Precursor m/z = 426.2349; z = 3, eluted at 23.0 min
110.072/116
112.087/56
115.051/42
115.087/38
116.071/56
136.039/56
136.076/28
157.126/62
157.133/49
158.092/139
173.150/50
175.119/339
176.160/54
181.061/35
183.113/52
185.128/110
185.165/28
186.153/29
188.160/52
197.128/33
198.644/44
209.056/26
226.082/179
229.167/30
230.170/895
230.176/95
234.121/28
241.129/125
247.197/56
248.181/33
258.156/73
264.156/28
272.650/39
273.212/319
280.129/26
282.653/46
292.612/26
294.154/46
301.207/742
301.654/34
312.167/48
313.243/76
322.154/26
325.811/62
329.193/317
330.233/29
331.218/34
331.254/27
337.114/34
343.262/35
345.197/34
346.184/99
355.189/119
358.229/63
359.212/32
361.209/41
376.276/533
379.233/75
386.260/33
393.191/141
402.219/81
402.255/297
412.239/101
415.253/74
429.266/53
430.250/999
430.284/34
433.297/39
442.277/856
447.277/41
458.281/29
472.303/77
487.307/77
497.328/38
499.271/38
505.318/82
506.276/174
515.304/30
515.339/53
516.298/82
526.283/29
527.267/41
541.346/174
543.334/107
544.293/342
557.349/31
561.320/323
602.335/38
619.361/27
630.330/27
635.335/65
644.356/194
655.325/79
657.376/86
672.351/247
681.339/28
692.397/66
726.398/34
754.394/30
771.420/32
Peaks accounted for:
imm(R-NH3): 112.087
y1-NH3: 158.092
y1: 175.119
tag ion: 230.170
y2-CH4SO: 258.156
a1: 273.212
b1: 301.207
y2: 322.154
y3-CH4SO: 329.193
y3: 393.191
a2: 402.255
b2-H2O: 412.239
b2: 430.250
y4-CH4SO: 442.277
y4: 506.276
a3: 516.298
b3-H2O: 526.283
b3-NH3: 527.267
y5-CH4SO: 541.346
b3: 544.293
a4: 644.356
b4-NH3: 655.325
b4: 672.351
b5-NH3: 754.394
b5: 771.420
Top hit: (tmt)-AENQVLAM(ox)R
Certainty: 0.99
Chemical formula: C50[13C]4H94N15[15N]O17S; Share of listed intensity explained: 59%; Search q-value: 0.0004; Protein match: B-cell receptor-associated protein 31 (BCAP31, P51572); Residues: 205-213; Protein's organism: Homo sapiens; Residues the ladder does not order: none

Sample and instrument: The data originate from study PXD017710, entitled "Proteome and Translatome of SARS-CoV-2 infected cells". Source species: Homo sapiens. Human cells were infected with SARS-CoV-2 and their proteome and translatome were profiled at 2, 6, 10 and 24 hours after infection. Samples were multiplexed with TMT labelling, with a bridge channel of control sample, and the pooled multiplex was fractionated by high-pH reversed-phase chromatography. The protease used was trypsin. The fragmentation method was HCD, and the measurements were made on Q Exactive HF.